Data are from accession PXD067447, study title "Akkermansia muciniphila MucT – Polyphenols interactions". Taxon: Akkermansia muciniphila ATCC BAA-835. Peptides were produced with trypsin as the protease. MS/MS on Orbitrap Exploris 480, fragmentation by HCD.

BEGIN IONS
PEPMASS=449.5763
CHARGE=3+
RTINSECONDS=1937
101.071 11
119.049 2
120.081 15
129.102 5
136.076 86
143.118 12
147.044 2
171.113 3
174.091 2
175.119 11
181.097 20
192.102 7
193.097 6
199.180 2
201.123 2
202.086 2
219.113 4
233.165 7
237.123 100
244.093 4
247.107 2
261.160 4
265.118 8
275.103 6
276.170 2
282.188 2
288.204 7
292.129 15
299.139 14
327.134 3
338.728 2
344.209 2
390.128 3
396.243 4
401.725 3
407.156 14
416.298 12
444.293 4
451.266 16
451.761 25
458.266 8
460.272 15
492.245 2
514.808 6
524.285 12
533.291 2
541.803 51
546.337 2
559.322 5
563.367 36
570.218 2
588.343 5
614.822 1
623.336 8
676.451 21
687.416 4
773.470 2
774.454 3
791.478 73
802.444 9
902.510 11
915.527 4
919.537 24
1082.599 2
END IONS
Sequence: TYYQDIFKLR [almost certain, 99%]
PTMs: none | Formula: C64H95N15O17 | Monoisotopic mass: 1345.7030 Da | Precursor error: +3.0 ppm | Matched intensity: 81% | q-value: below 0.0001 | Protein match: Major facilitator superfamily MFS_1 (Amuc_1424, B2UKX3)
Fragment matches:
175.119  y1
288.204  y2
416.298  y3
563.367  y4
282.188  y4++
676.451  y5
338.728  y5++
791.478  y6
396.243  y6++
919.537  y7
460.272  y7++
1082.599  y8
541.803  y8++
623.336  y9++
265.118  b2
546.337  y4-NH3
773.470  y6-H2O
774.454  y6-NH3
902.510  y7-NH3
451.266  y7-H2O++
451.761  y7-NH3++
533.291  y8-NH3++
614.822  y9-NH3++
247.107  b2-H2O
237.123  a2
233.165  internal-IF-CO
244.093  internal-QD
261.160  internal-IF
276.170  internal-FK
292.129  internal-YQ
299.139  internal-YY-CO
327.134  internal-YY
407.156  internal-YQD
570.218  internal-YYQD
101.071  immonium Q
120.081  immonium F
136.076  immonium Y